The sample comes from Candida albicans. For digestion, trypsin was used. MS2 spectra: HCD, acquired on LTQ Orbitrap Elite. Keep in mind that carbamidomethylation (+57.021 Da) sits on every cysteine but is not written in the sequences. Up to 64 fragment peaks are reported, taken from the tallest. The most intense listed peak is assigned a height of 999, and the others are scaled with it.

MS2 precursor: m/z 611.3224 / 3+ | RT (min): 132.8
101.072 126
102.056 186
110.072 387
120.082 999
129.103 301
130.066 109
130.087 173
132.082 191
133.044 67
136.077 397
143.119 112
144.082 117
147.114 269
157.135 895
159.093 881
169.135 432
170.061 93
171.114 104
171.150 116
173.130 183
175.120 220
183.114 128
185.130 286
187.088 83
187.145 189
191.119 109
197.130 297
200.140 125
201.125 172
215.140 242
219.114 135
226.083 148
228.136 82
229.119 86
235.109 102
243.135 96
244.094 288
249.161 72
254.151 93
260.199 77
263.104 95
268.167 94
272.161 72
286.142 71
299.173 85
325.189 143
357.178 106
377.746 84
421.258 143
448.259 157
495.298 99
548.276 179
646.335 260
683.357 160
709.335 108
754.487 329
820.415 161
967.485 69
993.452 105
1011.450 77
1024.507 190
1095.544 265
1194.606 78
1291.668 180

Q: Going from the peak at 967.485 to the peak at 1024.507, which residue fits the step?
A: For a gap of 57.022, the match is glycine (G), with residue mass 57.021.

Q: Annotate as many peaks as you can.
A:
- y(1) +R, 175.120
- y(3) +FV, 421.258
- y(5) +FD, 683.357
- y(6) +H, 820.415
- y(7) +F, 967.485
- y(8) +G, 1024.507
- y(9) +A, 1095.544
- y(9)++, 548.276
- y(10) +V, 1194.606
- y(11) +P, 1291.668
- y(11)++, 646.335
- b(2) +AI, 185.130
- a(2), 157.135
- int. VAG, 228.136
- int. PVA, 268.167
- int. NLP, 325.189
- int. IEN, 357.178
- imm(E), 102.056
- imm(H), 110.072
- imm(F), 120.082

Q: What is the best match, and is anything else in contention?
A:
1) AIENLPVAGFHFDFVR	99%